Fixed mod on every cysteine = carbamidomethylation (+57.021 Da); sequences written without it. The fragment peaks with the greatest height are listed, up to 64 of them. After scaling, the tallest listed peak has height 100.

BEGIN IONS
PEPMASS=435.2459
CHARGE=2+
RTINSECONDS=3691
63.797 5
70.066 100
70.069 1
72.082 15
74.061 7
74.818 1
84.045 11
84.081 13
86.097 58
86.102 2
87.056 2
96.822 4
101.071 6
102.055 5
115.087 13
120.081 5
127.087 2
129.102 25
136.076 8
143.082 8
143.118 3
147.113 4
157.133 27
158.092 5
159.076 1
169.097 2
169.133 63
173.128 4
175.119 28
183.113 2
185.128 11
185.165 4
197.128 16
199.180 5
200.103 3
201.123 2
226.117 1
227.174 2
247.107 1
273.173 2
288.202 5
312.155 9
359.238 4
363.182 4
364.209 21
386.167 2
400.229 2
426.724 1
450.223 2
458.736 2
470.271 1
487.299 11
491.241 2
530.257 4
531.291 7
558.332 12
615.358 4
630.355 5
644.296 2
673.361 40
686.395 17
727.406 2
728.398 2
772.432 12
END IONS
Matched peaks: 175.119: y1 +R, 288.202: y2 +L, 359.238: y3 +A, 487.299: y4 +Q, 558.332: y5 +A, 673.361: y6 +D, 772.432: y7 +V, 197.128: b2 +PV, 312.155: b3 +D, 158.092: y1-NH3, 470.271: y4-NH3, 169.133: a2, 157.133: AL-CO internal, 185.128: AL internal, 200.103: AQ internal, 386.167: DAQA internal, 70.066: Imm-P, 72.082: Imm-V, 84.045: Imm-Q-NH3, 86.097: Imm-L/I, 101.071: Imm-Q
Candidate sequences:
#1 PVDAQALR (99%)
Intensity explained: 67%; Backbone bonds with an ion: 7 of 7; Precursor neutral mass: 868.477 Da; Order taken from the database: none

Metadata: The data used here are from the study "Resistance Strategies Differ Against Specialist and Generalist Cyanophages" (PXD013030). Sample details: organism: Synechococcus; treatment: uninfected. Cleaved with trypsin. Fragmentation: HCD; instrument: Q Exactive.